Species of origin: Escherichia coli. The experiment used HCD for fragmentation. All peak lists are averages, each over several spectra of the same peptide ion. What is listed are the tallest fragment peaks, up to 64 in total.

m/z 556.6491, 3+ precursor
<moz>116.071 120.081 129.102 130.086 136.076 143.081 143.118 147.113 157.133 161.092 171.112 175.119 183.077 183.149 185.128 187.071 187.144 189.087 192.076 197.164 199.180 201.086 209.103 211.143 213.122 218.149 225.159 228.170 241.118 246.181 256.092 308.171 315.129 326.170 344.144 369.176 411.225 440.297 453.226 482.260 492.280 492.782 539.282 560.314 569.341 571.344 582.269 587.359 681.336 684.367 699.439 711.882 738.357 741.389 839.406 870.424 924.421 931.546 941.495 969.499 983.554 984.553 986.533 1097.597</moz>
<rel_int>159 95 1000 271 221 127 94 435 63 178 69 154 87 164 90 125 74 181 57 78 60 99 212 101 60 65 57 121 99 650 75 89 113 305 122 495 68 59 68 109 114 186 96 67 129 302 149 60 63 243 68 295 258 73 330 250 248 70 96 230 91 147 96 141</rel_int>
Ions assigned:
* 147.113 = y1+ +K
* 246.181 = y2+ +V
* 571.344 = y5+ +PLD
* 699.439 = y6+ +K
* 440.297 = b4+
* 569.341 = b5+ +E
* 684.367 = b6+ +N(deam)
* 741.389 = b7+ +G
* 870.424 = b8+ +E
* 969.499 = b9+ +V
* 1097.597 = b10+ +K
* 711.882 = b13++ +PLD
* 129.102 = y1-H2O+
* 130.086 = y1-NH3+
* 228.170 = y2-H2O+
* 941.495 = a9+
* 326.170 = int. PLD
Proposed peptides:
1. GRILEN(deam)GEVKPLDVK (prob. 0.99)
Theoretical neutral mass: 1666.9254 Da
Explained intensity: 44%
Order taken from the database: G1-L4, P11-D13